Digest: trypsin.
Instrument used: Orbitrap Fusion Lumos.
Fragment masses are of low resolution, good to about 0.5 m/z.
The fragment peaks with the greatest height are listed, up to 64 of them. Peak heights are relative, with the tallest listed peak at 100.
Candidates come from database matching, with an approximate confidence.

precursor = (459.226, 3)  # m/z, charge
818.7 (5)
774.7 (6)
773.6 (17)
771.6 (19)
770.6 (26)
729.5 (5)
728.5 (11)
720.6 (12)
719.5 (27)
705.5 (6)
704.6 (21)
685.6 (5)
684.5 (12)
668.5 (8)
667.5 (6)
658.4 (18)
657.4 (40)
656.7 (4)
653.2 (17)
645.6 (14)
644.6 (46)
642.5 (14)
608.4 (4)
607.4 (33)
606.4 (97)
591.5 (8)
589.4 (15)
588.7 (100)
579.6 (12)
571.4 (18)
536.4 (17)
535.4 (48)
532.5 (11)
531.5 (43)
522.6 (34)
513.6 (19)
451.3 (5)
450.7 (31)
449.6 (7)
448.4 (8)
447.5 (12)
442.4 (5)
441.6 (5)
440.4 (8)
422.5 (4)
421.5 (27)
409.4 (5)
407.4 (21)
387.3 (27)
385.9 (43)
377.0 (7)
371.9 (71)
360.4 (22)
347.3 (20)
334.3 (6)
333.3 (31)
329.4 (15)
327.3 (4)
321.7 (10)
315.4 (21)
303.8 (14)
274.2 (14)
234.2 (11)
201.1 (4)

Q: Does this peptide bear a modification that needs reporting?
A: No reportable modification.

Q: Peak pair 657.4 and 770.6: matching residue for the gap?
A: The residue matching the gap of 113.2 is leucine or isoleucine (L/I), residue mass 113.1.

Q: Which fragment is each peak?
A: 201.1 is b_2; 303.8 is y_5++; 329.4 is b_6++; 333.3 is y_2; 360.4 is y_6++; 385.9 is b_7++; 421.5 is b_8++; 448.4 is y_3; 513.6 is b_10-H2O++; 522.6 is b_10++; 535.4 is y_4; 536.4 is y_4 isotope; 588.7 is y_10++; 606.4 is y_5; 607.4 is y_5 isotope; 653.2 is y_11++; 657.4 is b_6; 658.4 is b_6 isotope; 719.5 is y_6; 720.6 is y_6 isotope; 770.6 is b_7; 818.7 is y_7

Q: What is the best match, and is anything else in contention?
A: AEGHYVIASDWK
Est. probability: 99%